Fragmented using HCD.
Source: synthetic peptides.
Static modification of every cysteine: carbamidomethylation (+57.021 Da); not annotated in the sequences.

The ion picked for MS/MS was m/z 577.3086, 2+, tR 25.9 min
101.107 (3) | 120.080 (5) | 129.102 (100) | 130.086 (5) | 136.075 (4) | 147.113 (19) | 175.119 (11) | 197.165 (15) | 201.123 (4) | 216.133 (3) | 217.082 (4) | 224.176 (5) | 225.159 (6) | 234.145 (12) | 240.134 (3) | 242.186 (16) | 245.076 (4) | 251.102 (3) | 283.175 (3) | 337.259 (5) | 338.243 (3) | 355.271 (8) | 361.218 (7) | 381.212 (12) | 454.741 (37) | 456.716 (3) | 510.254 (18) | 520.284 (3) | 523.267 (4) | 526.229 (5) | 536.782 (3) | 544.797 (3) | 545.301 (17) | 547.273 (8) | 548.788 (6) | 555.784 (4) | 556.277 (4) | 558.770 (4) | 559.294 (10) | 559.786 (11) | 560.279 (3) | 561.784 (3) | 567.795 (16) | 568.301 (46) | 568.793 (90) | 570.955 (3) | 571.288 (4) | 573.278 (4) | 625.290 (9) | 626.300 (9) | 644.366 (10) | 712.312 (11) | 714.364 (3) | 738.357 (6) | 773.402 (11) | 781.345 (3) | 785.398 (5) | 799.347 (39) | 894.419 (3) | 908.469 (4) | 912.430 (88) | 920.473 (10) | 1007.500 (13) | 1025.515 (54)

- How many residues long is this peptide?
  It contains 10 residues.

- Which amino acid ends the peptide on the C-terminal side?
  That is lysine (K).

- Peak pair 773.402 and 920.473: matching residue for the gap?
  The separation is 147.071, consistent with phenylalanine (F) at residue mass 147.068.

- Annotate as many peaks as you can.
  y(1) +K	147.113
y(2) +S	234.145
y(3) +F	381.212
y(4) +E	510.254
y(5) +D	625.290
y(6) +S	712.312
y(7) +S	799.347
y(8) +L	912.430
y(8)^2+	456.716
y(9) +L	1025.515
b(2) +KL	242.186
b(3) +L	355.271
b(6) +SSD	644.366
b(7) +E	773.402
b(8) +F	920.473
b(9) +S	1007.500
y(1)-H2O	129.102
y(1)-NH3	130.086
y(2)-H2O	216.133
y(7)-H2O	781.345
y(8)-H2O	894.419
b(2)-H2O	224.176
b(2)-NH3	225.159
b(3)-H2O	337.259
b(3)-NH3	338.243
a(1)	101.107
precursor-H2O^2+	568.301
precursor-NH3^2+	568.793
int LS	201.123
int DE-CO	217.082
int DE	245.076
immonium F	120.080

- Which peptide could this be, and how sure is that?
  KLLSSDEFSK - almost certain, 99%

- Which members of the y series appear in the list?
  y1, y2, y3, y4, y5, y6, y7, y8 and y9.